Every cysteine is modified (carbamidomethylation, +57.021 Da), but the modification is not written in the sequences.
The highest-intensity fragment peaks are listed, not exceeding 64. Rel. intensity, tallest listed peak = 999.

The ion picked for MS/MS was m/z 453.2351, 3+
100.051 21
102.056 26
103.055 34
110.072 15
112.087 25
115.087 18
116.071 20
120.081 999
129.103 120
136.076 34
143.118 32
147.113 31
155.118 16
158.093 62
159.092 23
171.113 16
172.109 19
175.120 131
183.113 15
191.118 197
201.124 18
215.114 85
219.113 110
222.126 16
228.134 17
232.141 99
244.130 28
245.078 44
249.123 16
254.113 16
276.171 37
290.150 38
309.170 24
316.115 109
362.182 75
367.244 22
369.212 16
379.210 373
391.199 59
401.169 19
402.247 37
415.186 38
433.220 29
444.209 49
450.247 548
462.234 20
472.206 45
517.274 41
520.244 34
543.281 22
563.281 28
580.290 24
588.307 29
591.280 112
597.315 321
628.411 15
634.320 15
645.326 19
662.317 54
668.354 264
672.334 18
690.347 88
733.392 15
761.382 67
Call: FKDEAVAFAFGR
ID confidence: almost certain
Elemental formula: C64H92N16O17
Calculated mass: 1356.6826 Da
Mass error: +0.6 ppm
Matched intensity: 84%
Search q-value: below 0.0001
Observed mass: 1356.683 Da
Residues whose order the peaks leave open: F1-K2
Fragment assignments: 102.056 immonium E, 112.087 immonium R-NH3, 120.081 immonium F, 143.118 internal AV-CO, 158.093 y(1)-NH3, 171.113 internal AV, 175.120 y(1), 191.118 internal AF-CO, 215.114 y(2)-NH3, 219.113 internal AF, 232.141 y(2), 244.130 internal KD, 245.078 internal DE, 276.171 b(2), 290.150 internal AFA, 316.115 internal DEA, 362.182 y(3)-NH3, 379.210 y(3), 391.199 b(3), 415.186 internal DEAV, 433.220 y(4)-NH3, 444.209 internal KDEA, 450.247 y(4), 520.244 b(4), 563.281 a(5), 580.290 y(5)-NH3, 591.280 b(5), 597.315 y(5), 668.354 y(6), 672.334 b(6)-H2O, 690.347 b(6), 733.392 a(7), 761.382 b(7)

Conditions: Taxon: Fusarium graminearum. The sample: extract: stress granule-enriched fraction. The protein sample was treated with trypsin for digestion. Recorded on Q Exactive.